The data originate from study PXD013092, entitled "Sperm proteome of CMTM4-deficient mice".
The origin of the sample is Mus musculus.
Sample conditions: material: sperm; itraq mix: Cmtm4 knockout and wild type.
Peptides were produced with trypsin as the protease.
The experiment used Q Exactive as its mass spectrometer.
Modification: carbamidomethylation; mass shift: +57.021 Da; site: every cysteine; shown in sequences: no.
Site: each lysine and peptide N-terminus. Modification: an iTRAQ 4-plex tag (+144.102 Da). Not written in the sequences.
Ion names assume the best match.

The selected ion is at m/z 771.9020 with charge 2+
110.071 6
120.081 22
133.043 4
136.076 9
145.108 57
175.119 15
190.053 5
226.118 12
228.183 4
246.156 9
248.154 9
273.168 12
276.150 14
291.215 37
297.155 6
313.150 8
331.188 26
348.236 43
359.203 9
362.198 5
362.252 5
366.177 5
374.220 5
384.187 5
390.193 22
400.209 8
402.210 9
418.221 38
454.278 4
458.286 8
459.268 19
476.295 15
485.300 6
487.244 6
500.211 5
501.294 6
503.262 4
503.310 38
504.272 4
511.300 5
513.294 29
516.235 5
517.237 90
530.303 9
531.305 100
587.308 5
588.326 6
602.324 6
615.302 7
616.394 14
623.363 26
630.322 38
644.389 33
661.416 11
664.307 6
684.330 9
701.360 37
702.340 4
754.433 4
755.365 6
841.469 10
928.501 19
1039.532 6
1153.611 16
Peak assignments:
120.081  imm F
145.108  cleaved tag
248.154  a1
276.150  b1
291.215  y1
313.150  int PQS
348.236  y2
362.198  a2
384.187  int PQSA
390.193  b2
458.286  y3-H2O
459.268  y3-NH3
476.295  y3
487.244  b3
587.308  a4
615.302  b4
623.363  y4
684.330  b5-H2O
702.340  b5
755.365  b6-H2O
841.469  y6
928.501  y7
1039.532  y8-NH3
1153.611  y9
Candidate: MNPQSAFFQGK - 0.99
Mods: only the fixed ones; Calculated mass: 1541.7904 Da; Precursor mass error: -0.6 ppm; From protein: Sterol carrier protein 2 (Scp2, P32020); Location: 512-522; Species: Mus musculus; Neutral mass: 1541.789 Da; Residues the ladder does not order: A6-F7